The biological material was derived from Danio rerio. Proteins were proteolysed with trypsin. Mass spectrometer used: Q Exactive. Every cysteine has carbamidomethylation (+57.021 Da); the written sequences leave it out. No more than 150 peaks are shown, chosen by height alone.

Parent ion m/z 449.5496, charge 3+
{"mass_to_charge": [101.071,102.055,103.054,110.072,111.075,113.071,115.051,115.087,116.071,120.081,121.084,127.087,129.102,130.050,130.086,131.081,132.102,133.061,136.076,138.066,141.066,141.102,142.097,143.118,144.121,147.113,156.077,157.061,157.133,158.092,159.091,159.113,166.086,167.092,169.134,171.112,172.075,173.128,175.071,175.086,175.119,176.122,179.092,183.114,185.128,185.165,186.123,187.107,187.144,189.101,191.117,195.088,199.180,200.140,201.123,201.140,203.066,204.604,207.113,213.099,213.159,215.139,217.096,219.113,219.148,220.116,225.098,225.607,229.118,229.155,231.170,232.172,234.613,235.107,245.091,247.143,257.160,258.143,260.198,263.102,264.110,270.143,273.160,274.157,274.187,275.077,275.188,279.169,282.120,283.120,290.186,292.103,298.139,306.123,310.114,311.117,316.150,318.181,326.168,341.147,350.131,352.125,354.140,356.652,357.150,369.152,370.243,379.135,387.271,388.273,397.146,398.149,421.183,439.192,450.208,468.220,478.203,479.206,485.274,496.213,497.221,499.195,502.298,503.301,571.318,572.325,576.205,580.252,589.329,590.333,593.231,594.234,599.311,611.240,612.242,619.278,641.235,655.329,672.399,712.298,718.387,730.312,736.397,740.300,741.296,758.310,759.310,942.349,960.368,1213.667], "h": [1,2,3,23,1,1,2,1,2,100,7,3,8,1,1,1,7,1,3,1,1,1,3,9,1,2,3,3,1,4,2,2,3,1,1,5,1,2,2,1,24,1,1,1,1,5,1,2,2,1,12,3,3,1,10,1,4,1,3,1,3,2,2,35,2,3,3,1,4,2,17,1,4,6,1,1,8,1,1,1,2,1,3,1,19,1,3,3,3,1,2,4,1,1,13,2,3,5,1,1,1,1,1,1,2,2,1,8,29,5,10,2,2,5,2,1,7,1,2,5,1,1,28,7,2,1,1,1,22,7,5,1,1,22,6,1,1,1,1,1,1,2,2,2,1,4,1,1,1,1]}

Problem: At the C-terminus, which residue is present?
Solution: It is arginine (R).

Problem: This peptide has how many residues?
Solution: Residues: 12.

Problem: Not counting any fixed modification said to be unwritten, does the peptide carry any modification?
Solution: None to report.

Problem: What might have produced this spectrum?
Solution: DGHSVDFSDIVR [0.99]

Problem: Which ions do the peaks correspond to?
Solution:
H immonium	110.07
H immonium M+1	111.08
F immonium	120.08
F immonium M+1	121.08
y1-NH3	158.09
internal SV-CO	159.11
internal GH-CO	167.09
internal SD-CO	175.07
y1	175.12
y1 M+1	176.12
internal IV-CO	185.17
internal SV	187.11
internal GH	195.09
internal DI-CO	201.12
internal SD	203.07
internal FS-CO	207.11
internal IV	213.16
internal FS-H2O	217.10
internal HS	225.10
internal DI	229.12
internal FS	235.11
y2-NH3	257.16
internal DF	263.10
y2	274.19
y2 M+1	275.19
a3	282.12
a3 M+1	283.12
b3-H2O	292.10
internal SDI-H2O	298.14
b6^2+	306.12
b3	310.11
b3 M+1	311.12
internal SDI	316.15
a4	369.15
y3-NH3	370.24
b4-H2O	379.14
y3	387.27
y3 M+1	388.27
b4	397.15
b4 M+1	398.15
internal HSVD	439.19
a5	468.22
b5-H2O	478.20
b5-H2O M+1	479.21
y4-NH3	485.27
b5	496.21
b5 M+1	497.22
y4	502.30
y4 M+1	503.30
y5-H2O	571.32
y5-H2O M+1	572.33
y5	589.33
y5 M+1	590.33
b6-H2O	593.23
b6-H2O M+1	594.23
b6	611.24
b6 M+1	612.24
y6-H2O	718.39
a7	730.31
y6	736.40
b7-H2O	740.30
b7	758.31
b7 M+1	759.31
b9-H2O	942.35
b9	960.37